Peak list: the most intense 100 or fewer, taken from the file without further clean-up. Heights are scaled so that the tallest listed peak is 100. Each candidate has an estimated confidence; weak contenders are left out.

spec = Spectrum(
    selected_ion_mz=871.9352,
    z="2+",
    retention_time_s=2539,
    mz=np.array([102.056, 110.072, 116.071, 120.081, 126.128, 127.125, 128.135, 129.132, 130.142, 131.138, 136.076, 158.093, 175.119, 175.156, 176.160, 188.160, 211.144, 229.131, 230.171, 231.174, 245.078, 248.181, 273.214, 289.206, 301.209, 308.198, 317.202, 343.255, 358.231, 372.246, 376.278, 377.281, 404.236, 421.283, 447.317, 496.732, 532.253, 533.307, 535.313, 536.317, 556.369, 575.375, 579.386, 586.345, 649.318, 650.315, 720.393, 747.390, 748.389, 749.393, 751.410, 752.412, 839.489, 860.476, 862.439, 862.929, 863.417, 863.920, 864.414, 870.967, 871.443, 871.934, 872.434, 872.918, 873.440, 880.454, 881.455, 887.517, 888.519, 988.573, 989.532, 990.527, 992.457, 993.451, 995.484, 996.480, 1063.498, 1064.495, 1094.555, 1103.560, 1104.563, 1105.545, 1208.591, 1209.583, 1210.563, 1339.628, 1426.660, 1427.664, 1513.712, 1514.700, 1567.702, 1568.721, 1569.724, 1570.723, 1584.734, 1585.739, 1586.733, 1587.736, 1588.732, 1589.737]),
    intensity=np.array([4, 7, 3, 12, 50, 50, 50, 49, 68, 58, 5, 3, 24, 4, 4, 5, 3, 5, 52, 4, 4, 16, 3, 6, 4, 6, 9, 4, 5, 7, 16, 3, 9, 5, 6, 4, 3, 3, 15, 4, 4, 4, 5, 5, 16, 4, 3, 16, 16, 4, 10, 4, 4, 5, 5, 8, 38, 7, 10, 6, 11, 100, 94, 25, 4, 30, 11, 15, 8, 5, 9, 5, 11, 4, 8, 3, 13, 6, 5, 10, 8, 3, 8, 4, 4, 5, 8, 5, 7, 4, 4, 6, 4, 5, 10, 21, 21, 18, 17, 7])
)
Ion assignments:
y1 +R	175.119
y5	533.307
y7 +AF	751.410
y8 +E	880.454
y9 +D	995.484
y10 +V	1094.555
y11 +N	1208.591
y12 +M	1339.628
y13 +S	1426.660
b1 +[TMT6plex]-S	317.202
b2 +S	404.236
b4 +MN	649.318
b6 +VD	863.417
b7 +E	992.457
b8 +A	1063.498
b9 +F	1210.563
b13	1568.721
y1-NH3	158.093
y2-NH3	229.131
y8-H2O	862.439
a1	289.206
precursor-H2O++	862.929
precursor++	871.934
int DE	245.078
immonium E	102.056
immonium F	120.081
cleaved tag	230.171
tag reporter	126.128
tag reporter	127.125
tag reporter	128.135
tag reporter	129.132
tag reporter	130.142
tag reporter	131.138
cleaved tag isotope	231.174
y7 isotope	752.412
b6 isotope	864.414
precursor++ isotope	872.434
y8 isotope	881.455
y9 isotope	996.480
b8 isotope	1064.495
y13 isotope	1427.664
b13 isotope	1569.724
b13 2nd isotope	1570.723
Assignment: [TMT6plex]-SSMNVDEAFSSLAR [confident]
Chemical formula: C70[13C]4H120N19[15N]O26S | Precursor error: +2.9 ppm | Share of listed intensity explained: 67% | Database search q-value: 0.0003 | Taxon: Homo sapiens | Measured neutral mass: 1741.856 Da

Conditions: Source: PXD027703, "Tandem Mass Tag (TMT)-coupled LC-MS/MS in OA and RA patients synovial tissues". This one is from Homo sapiens. Sample conditions: run type: fraction series; material: synovial tissue; mixed groups: rheumatoid arthritis pools and osteoarthritis pools; extract: high pH reversed-phase peptide fraction. Digestion protease: trypsin. Fragment spectra were generated by HCD and measured on Q Exactive.